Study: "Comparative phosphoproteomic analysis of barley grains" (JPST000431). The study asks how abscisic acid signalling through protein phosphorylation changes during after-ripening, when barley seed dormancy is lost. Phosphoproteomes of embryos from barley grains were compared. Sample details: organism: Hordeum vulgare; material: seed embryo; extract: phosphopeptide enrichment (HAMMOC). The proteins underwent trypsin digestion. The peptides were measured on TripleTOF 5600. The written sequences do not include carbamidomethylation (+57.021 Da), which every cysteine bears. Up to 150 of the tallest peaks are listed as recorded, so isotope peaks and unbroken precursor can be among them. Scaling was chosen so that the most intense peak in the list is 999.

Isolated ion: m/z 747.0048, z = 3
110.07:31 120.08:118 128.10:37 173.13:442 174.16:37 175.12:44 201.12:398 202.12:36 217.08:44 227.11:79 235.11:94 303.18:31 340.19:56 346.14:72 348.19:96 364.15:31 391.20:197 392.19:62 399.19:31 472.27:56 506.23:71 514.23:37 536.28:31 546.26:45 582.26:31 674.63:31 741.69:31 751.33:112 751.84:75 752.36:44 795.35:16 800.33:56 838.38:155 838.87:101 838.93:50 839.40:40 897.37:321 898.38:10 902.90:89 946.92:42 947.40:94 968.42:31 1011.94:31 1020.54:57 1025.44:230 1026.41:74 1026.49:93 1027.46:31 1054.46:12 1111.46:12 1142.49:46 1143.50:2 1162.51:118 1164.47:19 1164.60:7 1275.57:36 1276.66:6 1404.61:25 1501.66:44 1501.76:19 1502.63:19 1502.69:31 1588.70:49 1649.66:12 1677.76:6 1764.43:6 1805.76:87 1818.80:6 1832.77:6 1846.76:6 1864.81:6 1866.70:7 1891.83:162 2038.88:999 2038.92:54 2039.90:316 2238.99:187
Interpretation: TVFSESSPELHGAPMYDSER
Reliability: 99%
Formula: C96H143N25O35S
Calculated monoisotopic mass: 2237.9899 Da
Precursor error: +1.2 ppm
Share of listed intensity explained: 64%
Cleavages seen: 16 of 19
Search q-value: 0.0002
Peak annotations: 175.12 is y(1), 391.20 is y(3), 506.23 is y(4), 800.33 is y(6), 897.37 is y(7), 968.42 is y(8), 1025.44 is y(9), 1162.51 is y(10), 1275.57 is y(11), 1404.61 is y(12), 1501.66 is y(13), 751.33 is y(13)++, 1588.70 is y(14), 838.38 is y(15)++, 902.90 is y(16)++, 1891.83 is y(17), 2038.88 is y(18), 201.12 is b(2), 348.19 is b(3), 546.26 is b(5)-H2O, 173.13 is a(2), 217.08 is internal-SE, 235.11 is internal-FS, 340.19 is internal-PEL, 110.07 is imm H, 120.08 is imm F, 898.38 is y(7) M+1